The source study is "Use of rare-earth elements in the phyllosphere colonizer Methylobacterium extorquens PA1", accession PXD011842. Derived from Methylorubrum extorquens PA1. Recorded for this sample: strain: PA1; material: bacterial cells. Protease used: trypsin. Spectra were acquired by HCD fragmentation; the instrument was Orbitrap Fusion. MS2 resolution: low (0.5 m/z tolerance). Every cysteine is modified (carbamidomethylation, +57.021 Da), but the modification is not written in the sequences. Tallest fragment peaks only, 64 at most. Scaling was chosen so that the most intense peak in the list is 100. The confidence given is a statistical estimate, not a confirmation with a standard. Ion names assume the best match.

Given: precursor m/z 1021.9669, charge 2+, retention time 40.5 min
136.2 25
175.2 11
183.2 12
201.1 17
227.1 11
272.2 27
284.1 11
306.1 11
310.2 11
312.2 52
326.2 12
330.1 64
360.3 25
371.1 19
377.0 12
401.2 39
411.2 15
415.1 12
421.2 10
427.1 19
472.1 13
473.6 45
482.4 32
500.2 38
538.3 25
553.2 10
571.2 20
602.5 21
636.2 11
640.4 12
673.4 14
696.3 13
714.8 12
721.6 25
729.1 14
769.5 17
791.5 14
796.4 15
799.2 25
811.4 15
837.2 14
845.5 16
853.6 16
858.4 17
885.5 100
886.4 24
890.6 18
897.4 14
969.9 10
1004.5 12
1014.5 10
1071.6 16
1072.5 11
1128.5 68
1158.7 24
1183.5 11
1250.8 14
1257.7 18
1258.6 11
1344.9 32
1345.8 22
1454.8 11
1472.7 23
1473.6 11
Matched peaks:
* 175.2 = y1
* 360.3 = y3
* 473.6 = y4
* 602.5 = y5
* 673.4 = y6
* 885.5 = y8
* 1014.5 = y9
* 1071.6 = y10
* 1128.5 = y11
* 1257.7 = y12
* 1344.9 = y13
* 1472.7 = y14
* 201.1 = b2
* 330.1 = b3
* 500.2 = b5
* 571.2 = b6
* 1158.7 = b12
* 183.2 = b2-H2O
* 312.2 = b3-H2O
* 411.2 = b4-H2O
* 482.4 = b5-H2O
* 553.2 = b6-H2O
* 769.5 = b8-NH3
* 897.4 = b9-H2O
* 401.2 = a4
* 886.4 = y8+i
* 1072.5 = y10+i
* 1258.6 = y12+i
* 1345.8 = y13+i
* 1473.6 = y14+i
Peptide call: EAEVAAQSEGGEPDAELNAR
ID confidence: 99%
Competing matches: none
PTMs: none
Bonds covered: 15 of 19
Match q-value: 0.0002
From protein: Alpha-2-macroglobulin family protein (KEC54_08140, A0AAX3WL24)
Protein's organism: Methylorubrum extorquens
Neutral mass: 2041.919 Da